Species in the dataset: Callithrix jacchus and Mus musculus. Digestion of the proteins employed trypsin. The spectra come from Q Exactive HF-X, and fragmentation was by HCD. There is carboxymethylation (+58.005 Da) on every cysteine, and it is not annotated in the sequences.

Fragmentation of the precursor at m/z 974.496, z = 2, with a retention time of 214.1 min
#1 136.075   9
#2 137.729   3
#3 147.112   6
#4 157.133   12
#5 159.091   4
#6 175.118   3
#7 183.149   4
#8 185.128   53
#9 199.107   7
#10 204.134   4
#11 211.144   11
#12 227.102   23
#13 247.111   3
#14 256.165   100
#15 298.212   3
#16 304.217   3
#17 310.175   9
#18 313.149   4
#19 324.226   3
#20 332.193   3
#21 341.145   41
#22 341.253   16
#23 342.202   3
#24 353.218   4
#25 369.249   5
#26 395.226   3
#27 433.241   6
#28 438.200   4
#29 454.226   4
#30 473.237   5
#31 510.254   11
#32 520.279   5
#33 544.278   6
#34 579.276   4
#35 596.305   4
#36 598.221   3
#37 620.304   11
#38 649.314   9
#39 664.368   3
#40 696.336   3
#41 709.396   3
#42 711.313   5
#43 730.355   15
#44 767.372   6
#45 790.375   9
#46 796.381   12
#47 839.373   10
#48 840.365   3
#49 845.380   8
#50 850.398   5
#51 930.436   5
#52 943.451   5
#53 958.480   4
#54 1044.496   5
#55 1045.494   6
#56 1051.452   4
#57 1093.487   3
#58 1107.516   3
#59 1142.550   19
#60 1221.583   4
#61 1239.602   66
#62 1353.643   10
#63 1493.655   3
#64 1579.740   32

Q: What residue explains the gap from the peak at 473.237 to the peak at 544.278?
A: gap=71.041; residue=alanine (A); residue mass=71.037

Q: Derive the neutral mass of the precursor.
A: M = (m/z − 1.00728) × 2 = 1946.977 Da.

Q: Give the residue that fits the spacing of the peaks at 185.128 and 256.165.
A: gap=71.037; residue=alanine (A); residue mass=71.037

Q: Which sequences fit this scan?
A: LAALPENPPSIDWAYYK
Conf.: 99%

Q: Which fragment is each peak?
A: 136.08 imm Y, 147.11 y(1), 157.13 a(2), 159.09 imm W, 183.15 internal-LP-CO, 185.13 b(2), 199.11 internal-PE-CO, 211.14 internal-LP, 227.10 internal-PE, 256.17 b(3), 310.18 y(2), 341.15 internal-PEN, 341.25 a(4), 353.22 internal-AALP, 369.25 b(4), 395.23 internal-PPSI, 438.20 internal-PENP, 454.23 internal-LPEN, 473.24 y(3), 510.25 internal-PPSID, 544.28 y(4), 620.30 y(10)^2, 696.34 internal-PPSIDW, 730.36 y(5), 790.38 y(13)^2, 845.38 y(6), 1045.49 y(8), 1142.55 y(9), 1221.58 y(10)-H2O, 1239.60 y(10), 1353.64 y(11), 1579.74 y(13)

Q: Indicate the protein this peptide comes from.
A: ATP synthase peripheral stalk subunit d, mitochondrial (ATP5H, U3ECF9, Callithrix jacchus), residues 42 to 58 (other genes whose proteins hold it: 4).